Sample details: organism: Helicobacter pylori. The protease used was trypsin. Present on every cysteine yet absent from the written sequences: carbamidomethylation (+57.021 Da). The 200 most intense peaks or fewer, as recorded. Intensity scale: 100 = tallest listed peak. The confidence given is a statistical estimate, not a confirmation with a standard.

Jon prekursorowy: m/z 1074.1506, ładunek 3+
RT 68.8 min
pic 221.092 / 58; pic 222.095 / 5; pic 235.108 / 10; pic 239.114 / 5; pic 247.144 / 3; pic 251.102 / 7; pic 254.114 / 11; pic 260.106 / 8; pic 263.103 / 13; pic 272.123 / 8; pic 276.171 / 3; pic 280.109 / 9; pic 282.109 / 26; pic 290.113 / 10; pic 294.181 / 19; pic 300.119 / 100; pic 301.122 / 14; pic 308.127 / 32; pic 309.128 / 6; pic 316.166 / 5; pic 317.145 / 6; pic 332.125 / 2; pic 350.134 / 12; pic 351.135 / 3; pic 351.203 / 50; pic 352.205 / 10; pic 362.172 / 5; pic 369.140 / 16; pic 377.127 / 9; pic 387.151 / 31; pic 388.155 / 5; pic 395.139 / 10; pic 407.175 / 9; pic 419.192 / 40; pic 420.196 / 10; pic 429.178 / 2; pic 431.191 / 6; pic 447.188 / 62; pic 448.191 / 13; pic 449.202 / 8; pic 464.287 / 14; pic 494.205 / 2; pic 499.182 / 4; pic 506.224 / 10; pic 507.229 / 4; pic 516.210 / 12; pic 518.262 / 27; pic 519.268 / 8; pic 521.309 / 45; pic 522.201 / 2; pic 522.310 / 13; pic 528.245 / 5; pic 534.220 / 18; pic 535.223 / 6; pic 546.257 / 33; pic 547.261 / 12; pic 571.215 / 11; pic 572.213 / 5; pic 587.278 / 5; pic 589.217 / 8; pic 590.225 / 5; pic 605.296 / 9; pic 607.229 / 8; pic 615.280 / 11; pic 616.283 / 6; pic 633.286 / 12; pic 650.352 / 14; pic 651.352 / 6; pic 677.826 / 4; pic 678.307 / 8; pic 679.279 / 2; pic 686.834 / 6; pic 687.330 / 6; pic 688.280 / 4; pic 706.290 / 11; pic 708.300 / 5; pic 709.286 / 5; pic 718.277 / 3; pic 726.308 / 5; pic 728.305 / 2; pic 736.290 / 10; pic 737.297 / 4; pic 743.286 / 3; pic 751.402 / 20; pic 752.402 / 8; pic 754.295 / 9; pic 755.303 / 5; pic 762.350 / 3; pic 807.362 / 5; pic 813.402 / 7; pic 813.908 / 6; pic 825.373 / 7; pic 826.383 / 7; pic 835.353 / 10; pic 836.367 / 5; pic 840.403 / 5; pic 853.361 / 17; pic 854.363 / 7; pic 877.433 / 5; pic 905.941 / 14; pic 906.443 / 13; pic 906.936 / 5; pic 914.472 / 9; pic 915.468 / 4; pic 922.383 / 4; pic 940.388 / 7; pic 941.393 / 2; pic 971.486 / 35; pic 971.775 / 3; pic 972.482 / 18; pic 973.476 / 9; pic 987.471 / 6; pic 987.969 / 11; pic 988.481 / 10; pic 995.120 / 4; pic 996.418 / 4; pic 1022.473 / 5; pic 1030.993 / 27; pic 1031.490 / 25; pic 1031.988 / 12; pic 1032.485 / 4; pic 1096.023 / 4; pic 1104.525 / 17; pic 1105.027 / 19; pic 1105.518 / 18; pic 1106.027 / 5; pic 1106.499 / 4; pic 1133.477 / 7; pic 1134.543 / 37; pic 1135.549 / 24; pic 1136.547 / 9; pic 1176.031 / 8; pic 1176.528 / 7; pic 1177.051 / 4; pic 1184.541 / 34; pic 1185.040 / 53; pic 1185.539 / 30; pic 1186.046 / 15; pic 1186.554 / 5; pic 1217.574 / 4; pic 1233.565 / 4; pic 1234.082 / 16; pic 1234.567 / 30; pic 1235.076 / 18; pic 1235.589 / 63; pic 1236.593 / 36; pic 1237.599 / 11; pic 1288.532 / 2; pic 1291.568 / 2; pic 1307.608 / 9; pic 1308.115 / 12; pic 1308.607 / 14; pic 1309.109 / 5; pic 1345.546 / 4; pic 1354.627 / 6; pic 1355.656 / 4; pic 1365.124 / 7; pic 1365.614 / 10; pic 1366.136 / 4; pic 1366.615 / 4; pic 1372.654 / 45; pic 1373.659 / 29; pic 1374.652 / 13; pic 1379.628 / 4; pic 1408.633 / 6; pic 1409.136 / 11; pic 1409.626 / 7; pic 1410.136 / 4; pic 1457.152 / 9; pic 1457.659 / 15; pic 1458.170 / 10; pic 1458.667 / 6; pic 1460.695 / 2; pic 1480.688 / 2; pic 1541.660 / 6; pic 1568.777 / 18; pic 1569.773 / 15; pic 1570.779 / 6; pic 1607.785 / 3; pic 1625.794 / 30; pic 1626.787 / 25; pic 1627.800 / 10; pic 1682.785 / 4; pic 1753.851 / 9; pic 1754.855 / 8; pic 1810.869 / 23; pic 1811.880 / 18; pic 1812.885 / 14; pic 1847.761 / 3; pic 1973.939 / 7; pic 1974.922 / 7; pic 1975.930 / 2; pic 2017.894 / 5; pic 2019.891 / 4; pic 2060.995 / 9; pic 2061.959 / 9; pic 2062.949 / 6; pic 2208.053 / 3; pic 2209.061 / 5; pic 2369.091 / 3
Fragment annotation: 294.181 is y2 +FK, 351.203 is y3 +G, 464.287 is y4 +L, 521.309 is y5 +G, 650.352 is y6 +E, 751.402 is y7 +T, 914.472 is y8 +Y, 971.486 is y9 +G, 1134.543 is y10 +Y, 1235.589 is y11 +T, 1372.654 is y12 +H, 686.834 is y12(2+), 1568.777 is y14 +PV, 1625.794 is y15 +G, 813.402 is y15(2+), 1753.851 is y17 +GA, 877.433 is y17(2+), 1810.869 is y18 +G, 905.941 is y18(2+), 1973.939 is y19 +Y, 987.471 is y19(2+), 2060.995 is y20 +S, 1030.993 is y20(2+), 2208.053 is y21 +F, 1104.525 is y21(2+), 1184.541 is y22(2+) +C, 1234.082 is y23(2+) +V, 1307.608 is y24(2+) +F, 1365.124 is y25(2+) +D, 1408.633 is y26(2+) +S, 1457.152 is y27(2+) +P, 971.775 is y27(3+), 221.092 is b2 +GY, 308.127 is b3 +S, 607.229 is b6 +PSD, 754.295 is b7 +F, 853.361 is b8 +V, 276.171 is y2-H2O, 1217.574 is y11-H2O, 1354.627 is y12-H2O, 677.826 is y12-H2O(2+), 678.307 is y12-NH3(2+), 1607.785 is y15-H2O, 840.403 is y16-NH3(2+), 1022.473 is y20-NH3(2+), 1096.023 is y21-NH3(2+), 1176.031 is y22-NH3(2+), 290.113 is b3-H2O, 589.217 is b6-H2O, 736.290 is b7-H2O, 835.353 is b8-H2O, 726.308 is a7, 825.373 is a8, 235.108 is internal FS, 239.114 is internal HT, 247.144 is internal FV, 251.102 is internal YS, 254.114 is internal SPS-H2O, 260.106 is internal VC, 263.103 is internal DF, 272.123 is internal SPS, 282.109 is internal PSD-H2O, 300.119 is internal PSD, 332.125 is internal SDF-H2O, 350.134 is internal SDF, 362.172 is internal DFV, 377.127 is internal CFS-H2O, 387.151 is internal SPSD, 395.139 is internal CFS, 407.175 is internal FVC, 447.188 is internal PSDF, 449.202 is internal SDFV, 494.205 is internal VCFS, 522.201 is internal DFVC, 546.257 is internal PSDFV, 706.290 is internal PSDFVC, 222.095 is b2 M+1, 301.122 is internal PSD M+1, 309.128 is b3 M+1, 351.135 is internal SDF M+1, 352.205 is y3 M+1, 388.155 is internal SPSD M+1, 448.191 is internal PSDF M+1, 522.310 is y5 M+1, 547.261 is internal PSDFV M+1, 590.225 is b6-H2O M+1, 651.352 is y6 M+1, 687.330 is y12(2+) M+1, 737.297 is b7-H2O M+1, 752.402 is y7 M+1, 755.303 is b7 M+1, 813.908 is y15(2+) M+1, 826.383 is a8 M+1, 836.367 is b8-H2O M+1, 854.363 is b8 M+1, 906.443 is y18(2+) M+1, 906.936 is y18(2+) M+2, 915.468 is y8 M+1, 972.482 is y9 M+1, 973.476 is y9 M+2, 987.969 is y19(2+) M+1, 988.481 is y19(2+) M+2, 1031.490 is y20(2+) M+1, 1031.988 is y20(2+) M+2, 1032.485 is y20(2+) M+3, 1105.027 is y21(2+) M+1, 1105.518 is y21(2+) M+2, 1106.027 is y21(2+) M+3, 1135.549 is y10 M+1, 1136.547 is y10 M+2, 1176.528 is y22-NH3(2+) M+1, 1185.040 is y22(2+) M+1, 1185.539 is y22(2+) M+2, 1186.046 is y22(2+) M+3, 1234.567 is y23(2+) M+1, 1235.076 is y23(2+) M+2, 1236.593 is y11 M+1, 1237.599 is y11 M+2, 1308.115 is y24(2+) M+1, 1308.607 is y24(2+) M+2, 1309.109 is y24(2+) M+3, 1365.614 is y25(2+) M+1, 1366.136 is y25(2+) M+2, 1373.659 is y12 M+1, 1374.652 is y12 M+2, 1409.136 is y26(2+) M+1, 1409.626 is y26(2+) M+2, 1410.136 is y26(2+) M+3, 1457.659 is y27(2+) M+1, 1458.170 is y27(2+) M+2, 1458.667 is y27(2+) M+3, 1569.773 is y14 M+1, 1570.779 is y14 M+2, 1626.787 is y15 M+1, 1627.800 is y15 M+2, 1754.855 is y17 M+1, 1811.880 is y18 M+1, 1812.885 is y18 M+2, 1974.922 is y19 M+1, 1975.930 is y19 M+2, 2209.061 is y21 M+1
Best hit: GYSPSDFVCFSYGGAGPVHTYGYTEGLGFK (99%)
Mods: only the fixed ones; Formula: C149H202N34O45S; Monoisotopic mass: 3219.4284 Da; Precursor mass error: +0.5 ppm; Intensity explained: 84%; Precursor neutral mass: 3219.430 Da